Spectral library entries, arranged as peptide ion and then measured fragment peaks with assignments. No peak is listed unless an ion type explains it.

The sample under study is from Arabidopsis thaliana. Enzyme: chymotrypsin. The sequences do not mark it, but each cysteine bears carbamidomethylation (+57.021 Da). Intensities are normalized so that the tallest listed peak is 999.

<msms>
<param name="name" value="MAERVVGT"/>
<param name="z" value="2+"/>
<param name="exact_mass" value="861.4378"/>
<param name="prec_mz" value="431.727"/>
<mz>332.13 456.26 471.21 488.23 531.33 559.30 587.30 642.36 658.37 660.37 686.37 713.39 731.40 743.38</mz>
<intensity>17 26 29 217 78 160 271 91 108 425 180 60 999 81</intensity>
<assignment>"b3" "internal AERV" "b4-NH3" "b4" "y5" "a5" "b5" "y6-H2O" "a6" "y6" "b6" "y7-H2O" "y7" "b7"</assignment>
</msms>
Probability correct: 0.99

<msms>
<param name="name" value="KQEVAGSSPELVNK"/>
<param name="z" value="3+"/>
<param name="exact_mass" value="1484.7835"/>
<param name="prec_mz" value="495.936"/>
<mz>243.13 261.16 340.19 341.20 341.68 360.22 394.20 439.26 468.25 473.31 485.28 539.29 556.31 602.35 613.33 681.39 682.35 682.38 699.41 700.36 768.43 769.38 786.43</mz>
<intensity>47 85 84 78 36 62 37 165 42 150 270 46 196 200 232 46 270 62 999 279 59 146 101</intensity>
<assignment>"internal EL" "y2" "internal PEL" "y6-H2O++" "b7-H2O++" "y3" "b8++" "internal PELV" "b4-NH3" "y4" "b4" "b5-NH3" "b5" "y5" "b6" "y6-H2O" "b7-H2O" "y6-NH3" "y6" "b7" "y7-H2O" "b8-H2O" "y7"</assignment>
</msms>
Probability correct: 0.99

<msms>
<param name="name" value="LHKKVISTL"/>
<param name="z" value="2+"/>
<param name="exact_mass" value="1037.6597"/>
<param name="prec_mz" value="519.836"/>
<mz>223.15 233.14 302.17 379.24 403.76 454.29 463.30 469.35 507.34 606.41 660.42 691.49 719.50 770.52 788.52 806.53 925.58 1038.67</mz>
<intensity>78 77 107 114 81 112 412 407 290 423 127 71 138 71 879 83 90 999</intensity>
<assignment>"a2" "b2-H2O" "y3-H2O" "b3" "b7++" "b8++" "y8++" "internal KKVI" "b4" "b5" "y6" "a6" "b6" "y7-H2O" "y7" "b7" "y8" "precursor"</assignment>
</msms>
Probability correct: 0.99

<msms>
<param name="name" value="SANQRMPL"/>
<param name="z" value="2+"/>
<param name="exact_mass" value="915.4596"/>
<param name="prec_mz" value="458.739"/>
<mz>229.15 256.09 360.20 399.21 529.28 540.24 557.28 627.33 644.35 688.31 741.37 758.40 829.43</mz>
<intensity>270 58 187 266 92 77 467 123 417 276 254 999 77</intensity>
<assignment>"y2" "b3-NH3" "y3" "internal NQR" "a5" "b5-NH3" "b5" "y5-NH3" "y5" "b6" "y6-NH3" "y6" "y7"</assignment>
</msms>
Probability correct: 0.99